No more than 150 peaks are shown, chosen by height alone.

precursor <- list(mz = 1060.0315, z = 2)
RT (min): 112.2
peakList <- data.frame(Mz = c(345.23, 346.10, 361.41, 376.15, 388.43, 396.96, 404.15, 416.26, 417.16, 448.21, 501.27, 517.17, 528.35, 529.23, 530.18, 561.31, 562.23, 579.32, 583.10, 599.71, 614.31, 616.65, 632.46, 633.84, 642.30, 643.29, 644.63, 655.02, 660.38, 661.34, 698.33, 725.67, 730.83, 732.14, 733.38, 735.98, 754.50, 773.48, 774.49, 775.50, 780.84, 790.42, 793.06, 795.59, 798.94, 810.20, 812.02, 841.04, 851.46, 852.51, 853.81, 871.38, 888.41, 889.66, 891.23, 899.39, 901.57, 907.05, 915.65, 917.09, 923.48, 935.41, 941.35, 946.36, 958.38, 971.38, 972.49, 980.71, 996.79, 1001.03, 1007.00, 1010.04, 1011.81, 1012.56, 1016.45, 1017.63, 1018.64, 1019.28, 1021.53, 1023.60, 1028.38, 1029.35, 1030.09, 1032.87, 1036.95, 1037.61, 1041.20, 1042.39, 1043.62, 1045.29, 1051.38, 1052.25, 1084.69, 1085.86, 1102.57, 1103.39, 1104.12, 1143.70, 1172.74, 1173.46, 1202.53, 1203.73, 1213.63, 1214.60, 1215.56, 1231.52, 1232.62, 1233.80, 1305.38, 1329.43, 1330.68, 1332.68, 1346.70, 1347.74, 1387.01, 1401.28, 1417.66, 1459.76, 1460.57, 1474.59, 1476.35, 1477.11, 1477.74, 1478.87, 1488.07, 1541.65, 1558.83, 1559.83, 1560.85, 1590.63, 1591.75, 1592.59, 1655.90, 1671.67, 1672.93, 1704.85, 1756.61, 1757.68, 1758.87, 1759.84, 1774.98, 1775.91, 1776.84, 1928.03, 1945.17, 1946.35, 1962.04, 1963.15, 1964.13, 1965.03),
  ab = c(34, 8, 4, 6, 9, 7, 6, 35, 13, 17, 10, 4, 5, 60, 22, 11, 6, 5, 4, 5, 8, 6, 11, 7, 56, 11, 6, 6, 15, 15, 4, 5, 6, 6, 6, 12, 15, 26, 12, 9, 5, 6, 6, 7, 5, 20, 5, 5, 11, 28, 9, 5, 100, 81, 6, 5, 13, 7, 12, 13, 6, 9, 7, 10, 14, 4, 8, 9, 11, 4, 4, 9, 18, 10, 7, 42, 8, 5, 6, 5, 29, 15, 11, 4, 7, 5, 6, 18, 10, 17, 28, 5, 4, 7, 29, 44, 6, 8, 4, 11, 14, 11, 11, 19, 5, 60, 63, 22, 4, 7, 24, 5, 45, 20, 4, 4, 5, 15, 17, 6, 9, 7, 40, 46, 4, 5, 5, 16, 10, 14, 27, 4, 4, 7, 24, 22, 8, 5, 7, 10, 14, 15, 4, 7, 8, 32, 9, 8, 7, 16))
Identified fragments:
* 345.23 = b1
* 361.41 = y3
* 388.43 = a2
* 416.26 = b2
* 417.16 = b2 isotope
* 448.21 = y4
* 501.27 = a3
* 529.23 = b3
* 530.18 = b3 isotope
* 561.31 = y5
* 614.31 = a4
* 642.30 = b4
* 643.29 = b4 isotope
* 660.38 = y6
* 773.48 = b5
* 774.49 = b5 isotope
* 852.51 = y15++
* 888.41 = b6
* 899.39 = y8-H2O
* 1017.63 = b7
* 1018.64 = b7 isotope
* 1051.38 = precursor-H2O++
* 1084.69 = y10-H2O
* 1102.57 = y10
* 1202.53 = b9
* 1203.73 = b9 isotope
* 1213.63 = y11-H2O
* 1214.60 = y11-NH3
* 1215.56 = y11-NH3 isotope
* 1231.52 = y11
* 1330.68 = b10
* 1346.70 = y12
* 1347.74 = y12 isotope
* 1459.76 = b11
* 1460.57 = y13-NH3
* 1477.74 = y13
* 1541.65 = b12-NH3
* 1558.83 = b12
* 1590.63 = y14
* 1758.87 = b14
* 1774.98 = y16
* 1775.91 = y16 isotope
* 1928.03 = b16-NH3
Match: (tmt)-DALLMDEGQQEVLSADR [near certain]
Molecular formula: C85[13C]4H148N23[15N]O33S; Theoretical neutral mass: 2118.0466 Da; Error: +0.9 ppm; Matched intensity: 45%; Backbone bonds with an ion: 13 of 16; Species: Paratrimastix pyriformis; Measured neutral mass: 2118.048 Da

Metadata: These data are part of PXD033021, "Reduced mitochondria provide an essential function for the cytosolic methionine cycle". Source organism: Paratrimastix pyriformis. The sample: material: cells; tmt channels: differential centrifugation subcellular fractions (LOPIT). The sample was digested using trypsin. Spectra were acquired by CID fragmentation; the instrument was Orbitrap Fusion. The fragment scans are low resolution (about ±0.5 m/z).